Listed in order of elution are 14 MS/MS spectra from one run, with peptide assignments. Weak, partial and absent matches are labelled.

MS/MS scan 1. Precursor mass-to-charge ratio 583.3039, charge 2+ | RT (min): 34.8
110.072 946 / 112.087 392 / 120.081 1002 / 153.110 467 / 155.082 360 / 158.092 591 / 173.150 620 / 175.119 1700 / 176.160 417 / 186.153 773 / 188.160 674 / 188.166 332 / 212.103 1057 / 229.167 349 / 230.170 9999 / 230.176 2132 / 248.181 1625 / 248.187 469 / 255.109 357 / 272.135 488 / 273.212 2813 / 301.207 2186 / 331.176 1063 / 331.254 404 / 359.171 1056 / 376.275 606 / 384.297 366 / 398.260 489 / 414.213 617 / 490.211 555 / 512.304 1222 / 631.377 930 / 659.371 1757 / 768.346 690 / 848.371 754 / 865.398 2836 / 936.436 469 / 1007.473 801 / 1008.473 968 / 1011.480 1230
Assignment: (+229.16)-APGGFMSNR
P(correct): 0.99
Labelled peaks: 112.09: immonium R-NH3, 120.08: immonium F, 158.09: y1-NH3, 175.12: y1, 212.10: internal-PGG, 230.17: intact tag, 272.14: y2-NH3, 273.21: a1, 301.21: b1, 359.17: y3-NH3, 398.26: b2, 490.21: y4-NH3, 512.30: b4, 631.38: a5, 659.37: b5, 768.35: y7, 848.37: y8-NH3, 865.40: y8

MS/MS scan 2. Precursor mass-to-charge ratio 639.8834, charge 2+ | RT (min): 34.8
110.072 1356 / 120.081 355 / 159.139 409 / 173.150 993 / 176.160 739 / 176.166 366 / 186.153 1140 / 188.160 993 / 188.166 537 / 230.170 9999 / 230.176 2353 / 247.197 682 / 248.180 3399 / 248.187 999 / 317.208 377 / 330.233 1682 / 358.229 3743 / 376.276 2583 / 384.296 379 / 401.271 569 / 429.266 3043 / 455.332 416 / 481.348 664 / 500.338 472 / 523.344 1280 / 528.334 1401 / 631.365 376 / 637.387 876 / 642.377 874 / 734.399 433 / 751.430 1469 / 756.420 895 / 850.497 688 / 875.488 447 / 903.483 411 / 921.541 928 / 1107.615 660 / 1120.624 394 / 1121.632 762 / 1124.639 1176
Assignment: (+229.16)-QAVNNFK(+229.16)
P(correct): 0.99
Labelled peaks: 120.08: immonium F, 230.17: intact tag, 330.23: a1, 358.23: b1, 376.28: y1, 401.27: a2, 429.27: b2, 500.34: a3, 523.34: y2, 528.33: b3, 631.37: p-NH3^2, 637.39: y3, 642.38: b4, 734.40: y4-NH3, 751.43: y4, 756.42: b5, 850.50: y5, 875.49: a6, 903.48: b6, 921.54: y6

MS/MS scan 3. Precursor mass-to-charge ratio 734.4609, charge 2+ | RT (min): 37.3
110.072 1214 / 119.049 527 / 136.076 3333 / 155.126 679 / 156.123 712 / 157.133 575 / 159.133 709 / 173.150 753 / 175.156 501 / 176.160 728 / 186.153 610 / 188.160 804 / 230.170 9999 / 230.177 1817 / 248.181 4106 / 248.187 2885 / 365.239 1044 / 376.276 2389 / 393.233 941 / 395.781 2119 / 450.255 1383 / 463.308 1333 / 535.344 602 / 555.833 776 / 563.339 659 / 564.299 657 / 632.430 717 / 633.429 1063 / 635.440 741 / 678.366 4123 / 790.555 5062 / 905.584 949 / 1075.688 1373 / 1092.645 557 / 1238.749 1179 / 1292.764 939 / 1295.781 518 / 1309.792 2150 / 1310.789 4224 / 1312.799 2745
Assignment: (+229.16)-YGLDGK(+229.16)K(+229.16)
P(correct): 0.95
Labelled peaks: 136.08: immonium Y, 230.17: intact tag, 365.24: a1, 376.28: y1, 393.23: b1, 450.26: b2, 535.34: a3, 563.34: b3, 678.37: b4, 790.56: y3, 905.58: y4, 1075.69: y6, 1092.65: b6

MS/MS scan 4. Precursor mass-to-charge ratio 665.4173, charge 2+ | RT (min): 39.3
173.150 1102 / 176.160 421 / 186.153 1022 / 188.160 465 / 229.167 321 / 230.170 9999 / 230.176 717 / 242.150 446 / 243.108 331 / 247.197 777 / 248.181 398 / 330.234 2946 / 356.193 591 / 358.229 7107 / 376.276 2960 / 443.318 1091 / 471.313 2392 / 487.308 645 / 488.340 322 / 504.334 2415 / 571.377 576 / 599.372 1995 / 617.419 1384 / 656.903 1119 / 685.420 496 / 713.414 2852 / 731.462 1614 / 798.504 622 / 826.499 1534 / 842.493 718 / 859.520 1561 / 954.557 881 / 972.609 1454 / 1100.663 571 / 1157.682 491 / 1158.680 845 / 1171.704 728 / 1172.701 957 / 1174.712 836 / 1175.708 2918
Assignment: (+229.16)-QIQNLQK(+229.16)
P(correct): 0.99
Labelled peaks: 230.17: intact tag, 242.15: internal-IQ, 243.11: internal-QN, 330.23: a1, 356.19: internal-IQN, 358.23: b1, 376.28: y1, 443.32: a2, 471.31: b2, 487.31: y2-NH3, 504.33: y2, 571.38: a3, 599.37: b3, 617.42: y3, 656.90: p-NH3^2, 685.42: a4, 713.41: b4, 731.46: y4, 798.50: a5, 826.50: b5, 842.49: y5-NH3, 859.52: y5, 954.56: b6, 972.61: y6

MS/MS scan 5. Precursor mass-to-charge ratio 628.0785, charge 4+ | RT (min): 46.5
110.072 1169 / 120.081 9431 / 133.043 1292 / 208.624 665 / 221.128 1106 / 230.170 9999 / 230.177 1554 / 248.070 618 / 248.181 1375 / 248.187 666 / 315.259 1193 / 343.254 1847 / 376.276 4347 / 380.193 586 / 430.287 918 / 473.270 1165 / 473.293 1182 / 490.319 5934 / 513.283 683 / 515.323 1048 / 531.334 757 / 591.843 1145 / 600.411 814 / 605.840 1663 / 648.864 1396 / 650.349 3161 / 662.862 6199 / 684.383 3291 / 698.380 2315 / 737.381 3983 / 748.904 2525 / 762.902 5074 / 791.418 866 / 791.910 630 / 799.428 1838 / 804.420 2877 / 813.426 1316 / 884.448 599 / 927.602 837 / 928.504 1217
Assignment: (+229.16)-LSTSGNRPPANAETFSC(+57.02)NK(+229.16)
P(correct): 0.99
Labelled peaks: 120.08: immonium F, 133.04: immonium C(cam), 230.17: intact tag, 248.07: internal-SC(+57.02), 315.26: a1, 343.25: b1, 376.28: y1, 380.19: internal-PPAN, 430.29: b2, 473.27: b7^2, 473.29: y2-NH3, 490.32: y2, 513.28: b8-NH3^2, 531.33: b3, 605.84: b10^2, 650.35: y3, 662.86: b11^2, 698.38: b12^2, 737.38: y4, 762.90: b13^2, 804.42: b14-H2O^2, 813.43: b14^2, 884.45: y5, 928.50: b7-NH3

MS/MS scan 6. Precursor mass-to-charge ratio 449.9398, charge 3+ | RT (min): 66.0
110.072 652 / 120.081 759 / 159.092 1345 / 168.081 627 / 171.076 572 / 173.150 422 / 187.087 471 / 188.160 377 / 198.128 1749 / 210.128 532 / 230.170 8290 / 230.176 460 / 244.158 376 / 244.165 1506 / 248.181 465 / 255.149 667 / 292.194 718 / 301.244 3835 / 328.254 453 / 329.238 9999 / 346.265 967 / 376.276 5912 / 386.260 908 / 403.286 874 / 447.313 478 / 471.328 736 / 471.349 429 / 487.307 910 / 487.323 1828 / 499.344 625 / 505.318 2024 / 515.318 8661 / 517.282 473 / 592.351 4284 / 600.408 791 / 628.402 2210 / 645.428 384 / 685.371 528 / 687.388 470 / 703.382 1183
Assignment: (+229.16)-VWLQSEK(+229.16)
P(correct): 0.99
Labelled peaks: 159.09: immonium W, 230.17: intact tag, 244.16: y2-H2O^2, 301.24: a1, 329.24: b1, 376.28: y1, 487.31: y2-H2O, 487.32: a2, 505.32: y2, 515.32: b2, 592.35: y3, 600.41: a3, 628.40: b3, 703.38: y4-NH3

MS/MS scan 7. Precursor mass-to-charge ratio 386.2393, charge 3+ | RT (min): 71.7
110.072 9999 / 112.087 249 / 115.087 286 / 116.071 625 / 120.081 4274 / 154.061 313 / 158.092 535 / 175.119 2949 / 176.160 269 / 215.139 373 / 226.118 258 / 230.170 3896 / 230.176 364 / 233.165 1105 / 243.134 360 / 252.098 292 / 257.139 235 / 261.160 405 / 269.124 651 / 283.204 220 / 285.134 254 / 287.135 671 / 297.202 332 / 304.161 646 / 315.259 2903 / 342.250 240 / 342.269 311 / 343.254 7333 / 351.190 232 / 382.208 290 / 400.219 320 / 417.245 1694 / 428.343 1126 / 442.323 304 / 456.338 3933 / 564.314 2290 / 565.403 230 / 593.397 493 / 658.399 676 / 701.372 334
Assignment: (+229.16)-LIHFLER
P(correct): 0.99
Labelled peaks: 110.07: immonium H, 112.09: immonium R-NH3, 120.08: immonium F, 158.09: y1-NH3, 175.12: y1, 215.14: internal-LE-CO, 230.17: intact tag, 233.17: internal-FL-CO, 243.13: internal-LE, 257.14: internal-HF-CO, 261.16: internal-FL, 285.13: internal-HF, 287.14: y2-NH3, 297.20: b3^2, 304.16: y2, 315.26: a1, 343.25: b1, 351.19: y5^2, 400.22: y3-NH3, 417.25: y3, 428.34: a2, 456.34: b2, 564.31: y4, 565.40: a3, 593.40: b3, 701.37: y5

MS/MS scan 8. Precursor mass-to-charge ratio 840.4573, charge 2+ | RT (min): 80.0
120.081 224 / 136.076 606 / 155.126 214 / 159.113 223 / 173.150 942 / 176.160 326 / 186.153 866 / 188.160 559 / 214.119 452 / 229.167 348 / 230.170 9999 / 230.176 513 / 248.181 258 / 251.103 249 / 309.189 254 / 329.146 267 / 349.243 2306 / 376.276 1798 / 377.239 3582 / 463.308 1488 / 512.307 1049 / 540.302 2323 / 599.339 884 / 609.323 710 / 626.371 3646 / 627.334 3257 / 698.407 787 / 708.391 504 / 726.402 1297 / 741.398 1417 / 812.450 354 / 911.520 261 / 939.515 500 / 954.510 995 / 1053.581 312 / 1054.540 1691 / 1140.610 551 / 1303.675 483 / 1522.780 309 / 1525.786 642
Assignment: (+229.16)-FYSVNVDYSK(+229.16)
P(correct): 0.99
Labelled peaks: 120.08: immonium F, 136.08: immonium Y, 214.12: internal-VN, 230.17: intact tag, 251.10: internal-YS, 329.15: internal-NVD, 349.24: a1, 376.28: y1, 377.24: b1, 463.31: y2, 512.31: a2, 540.30: b2, 599.34: a3, 609.32: b3-H2O, 626.37: y3, 627.33: b3, 698.41: a4, 708.39: b4-H2O, 726.40: b4, 741.40: y4, 911.52: a6, 939.52: b6, 954.51: y6, 1053.58: y7, 1054.54: b7, 1140.61: y8, 1303.68: y9

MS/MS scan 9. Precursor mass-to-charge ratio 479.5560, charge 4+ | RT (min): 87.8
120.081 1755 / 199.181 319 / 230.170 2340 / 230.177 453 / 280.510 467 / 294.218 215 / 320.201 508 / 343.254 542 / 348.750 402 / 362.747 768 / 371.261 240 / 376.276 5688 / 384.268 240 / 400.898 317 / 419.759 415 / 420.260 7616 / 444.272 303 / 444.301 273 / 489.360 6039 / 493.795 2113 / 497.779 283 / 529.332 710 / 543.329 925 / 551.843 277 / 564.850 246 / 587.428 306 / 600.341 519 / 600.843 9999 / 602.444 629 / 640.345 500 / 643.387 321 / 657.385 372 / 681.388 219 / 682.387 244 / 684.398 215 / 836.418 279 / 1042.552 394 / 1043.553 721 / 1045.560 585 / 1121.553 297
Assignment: (+229.16)-K(+229.16)HDFVDLIIK(+229.16)
P(correct): 0.99
Labelled peaks: 120.08: immonium F, 230.17: intact tag, 280.51: b3^3, 294.22: b1^2, 362.75: b2^2, 376.28: y1, 400.90: b6^3, 420.26: b3^2, 489.36: y2, 493.80: b4^2, 543.33: b5^2, 587.43: b1, 600.84: b6^2, 602.44: y3, 657.39: b7^2

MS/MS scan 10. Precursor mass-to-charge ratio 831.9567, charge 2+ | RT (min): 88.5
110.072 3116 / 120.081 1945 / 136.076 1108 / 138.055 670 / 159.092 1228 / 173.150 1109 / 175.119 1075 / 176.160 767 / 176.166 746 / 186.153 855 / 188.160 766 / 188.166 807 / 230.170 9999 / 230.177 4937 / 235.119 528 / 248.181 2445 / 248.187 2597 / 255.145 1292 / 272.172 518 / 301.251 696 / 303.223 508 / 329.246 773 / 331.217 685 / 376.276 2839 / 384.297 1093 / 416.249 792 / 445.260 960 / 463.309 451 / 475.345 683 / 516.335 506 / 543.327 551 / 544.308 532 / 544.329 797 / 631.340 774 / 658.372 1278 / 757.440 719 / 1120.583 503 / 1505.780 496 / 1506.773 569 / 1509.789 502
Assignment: (+229.16)-TNVNVFSELSAPR
P(correct): 0.99
Labelled peaks: 120.08: immonium F, 175.12: y1, 230.17: intact tag, 255.15: y2-NH3, 272.17: y2, 303.22: a1, 331.22: b1, 445.26: b2, 516.34: a3, 543.33: y5, 544.33: b3, 658.37: b4, 757.44: b5, 1120.58: b8

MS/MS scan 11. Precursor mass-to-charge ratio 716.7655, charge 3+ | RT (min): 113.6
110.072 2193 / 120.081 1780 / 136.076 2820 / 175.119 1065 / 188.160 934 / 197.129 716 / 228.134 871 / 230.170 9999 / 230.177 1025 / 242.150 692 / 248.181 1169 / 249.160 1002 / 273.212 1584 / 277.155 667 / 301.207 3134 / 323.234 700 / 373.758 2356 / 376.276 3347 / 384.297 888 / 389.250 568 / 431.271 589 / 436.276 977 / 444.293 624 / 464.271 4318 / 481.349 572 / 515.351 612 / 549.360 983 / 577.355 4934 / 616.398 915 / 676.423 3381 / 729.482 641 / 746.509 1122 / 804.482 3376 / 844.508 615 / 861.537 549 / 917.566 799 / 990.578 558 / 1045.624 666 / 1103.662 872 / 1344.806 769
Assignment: (+229.16)-AYIVQLQIEDLTRK(+229.16)
P(correct): 0.99
Labelled peaks: 136.08: immonium Y, 228.13: internal-VQ, 230.17: intact tag, 242.15: internal-QL, 249.16: internal-YI-CO, 273.21: a1, 277.16: internal-YI, 301.21: b1, 373.76: y4^2, 376.28: y1, 431.27: y5^2, 436.28: a2, 464.27: b2, 515.35: y2-NH3, 549.36: a3, 577.36: b3, 616.40: y3-NH3, 676.42: b4, 729.48: y4-NH3, 746.51: y4, 804.48: b5, 844.51: y5-NH3, 861.54: y5, 917.57: b6, 990.58: y6, 1045.62: b7, 1103.66: y7, 1344.81: y9

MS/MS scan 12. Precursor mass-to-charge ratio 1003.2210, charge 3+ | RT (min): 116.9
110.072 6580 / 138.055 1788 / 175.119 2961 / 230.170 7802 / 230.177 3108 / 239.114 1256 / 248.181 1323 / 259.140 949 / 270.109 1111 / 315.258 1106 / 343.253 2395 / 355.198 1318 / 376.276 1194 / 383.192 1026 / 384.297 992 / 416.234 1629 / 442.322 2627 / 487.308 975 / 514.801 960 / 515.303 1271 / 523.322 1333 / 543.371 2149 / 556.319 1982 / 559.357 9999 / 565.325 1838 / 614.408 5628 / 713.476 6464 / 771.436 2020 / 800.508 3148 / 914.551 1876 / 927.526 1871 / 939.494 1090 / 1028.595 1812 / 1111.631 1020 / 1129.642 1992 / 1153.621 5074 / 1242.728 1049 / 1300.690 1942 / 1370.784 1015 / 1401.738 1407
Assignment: (+229.16)-LVTAVSNNTIQVHTFPEGVPDGILTR
P(correct): 0.99
Labelled peaks: 110.07: immonium H, 175.12: y1, 230.17: intact tag, 239.11: internal-HT, 259.14: y2-NH3, 270.11: internal-PDG, 315.26: a1, 343.25: b1, 383.19: internal-PEGV, 442.32: b2, 543.37: b3, 559.36: y5, 614.41: b4, 713.48: b5, 771.44: y7, 800.51: b6, 914.55: b7, 927.53: y9, 1028.60: b8, 1111.63: b9-H2O, 1129.64: b9, 1153.62: y11, 1242.73: b10, 1300.69: y12, 1370.78: b11, 1401.74: y13

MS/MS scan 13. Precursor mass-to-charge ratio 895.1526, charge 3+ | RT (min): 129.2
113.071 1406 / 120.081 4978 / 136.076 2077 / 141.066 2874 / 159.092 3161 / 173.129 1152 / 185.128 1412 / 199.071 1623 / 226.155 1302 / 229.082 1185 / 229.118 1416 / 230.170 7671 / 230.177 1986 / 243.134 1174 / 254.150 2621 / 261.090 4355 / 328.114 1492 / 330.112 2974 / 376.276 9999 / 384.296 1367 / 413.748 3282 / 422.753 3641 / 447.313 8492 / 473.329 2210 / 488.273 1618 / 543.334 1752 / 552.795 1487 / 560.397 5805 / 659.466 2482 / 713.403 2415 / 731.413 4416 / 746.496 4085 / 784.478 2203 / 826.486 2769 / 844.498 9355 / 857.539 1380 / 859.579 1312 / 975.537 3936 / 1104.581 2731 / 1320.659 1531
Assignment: (+229.16)-EIASTLMESEMMEILSVLAK(+229.16)
P(correct): 0.99
Labelled peaks: 185.13: internal-IA, 230.17: intact tag, 243.13: internal-EI, 261.09: internal-ME, 376.28: y1, 447.31: y2, 543.33: b3, 560.40: y3, 659.47: y4, 713.40: b5-H2O, 731.41: b5, 746.50: y5, 826.49: b6-H2O, 844.50: b6, 859.58: y6, 975.54: b7, 1104.58: b8, 1320.66: b10

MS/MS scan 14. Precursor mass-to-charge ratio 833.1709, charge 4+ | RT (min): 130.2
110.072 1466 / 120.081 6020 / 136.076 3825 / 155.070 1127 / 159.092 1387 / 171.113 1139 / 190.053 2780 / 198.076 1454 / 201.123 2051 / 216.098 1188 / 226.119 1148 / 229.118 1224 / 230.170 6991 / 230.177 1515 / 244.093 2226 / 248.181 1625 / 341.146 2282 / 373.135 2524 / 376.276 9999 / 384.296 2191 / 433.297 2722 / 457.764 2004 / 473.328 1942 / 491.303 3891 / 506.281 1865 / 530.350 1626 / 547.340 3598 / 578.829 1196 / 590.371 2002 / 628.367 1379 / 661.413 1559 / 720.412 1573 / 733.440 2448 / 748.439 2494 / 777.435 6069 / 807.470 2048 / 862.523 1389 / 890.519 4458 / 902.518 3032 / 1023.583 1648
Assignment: (+42.01)-M(+15.99)NEEYDVIVLGTGLTEC(+57.02)ILSGIMSVNGK(+229.16)
P(correct): 0.30
Next best: (+42.01)-MNEEYDVIVLGTGLTEC(+57.02)ILSGIM(+15.99)SVNGK(+229.16) [0.25]
The site of the modification is ambiguous.
Labelled peaks, assuming the first: 136.08: immonium Y, 190.05: b1, 216.10: internal-GTG, 230.17: intact tag, 373.14: internal-NEE, 376.28: y1, 433.30: y2, 547.34: y3, 733.44: y5

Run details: Sample from Homo sapiens. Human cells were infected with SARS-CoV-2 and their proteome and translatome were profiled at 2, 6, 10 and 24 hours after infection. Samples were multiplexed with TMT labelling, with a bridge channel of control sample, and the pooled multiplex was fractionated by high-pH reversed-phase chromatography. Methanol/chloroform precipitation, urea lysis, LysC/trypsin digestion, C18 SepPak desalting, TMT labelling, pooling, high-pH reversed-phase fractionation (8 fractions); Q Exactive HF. Sample conditions: run type: fraction series; material: cells; fraction: 6. The protein sample was treated with trypsin for digestion. The instrument was Q Exactive HF, and the fragmentation method was HCD.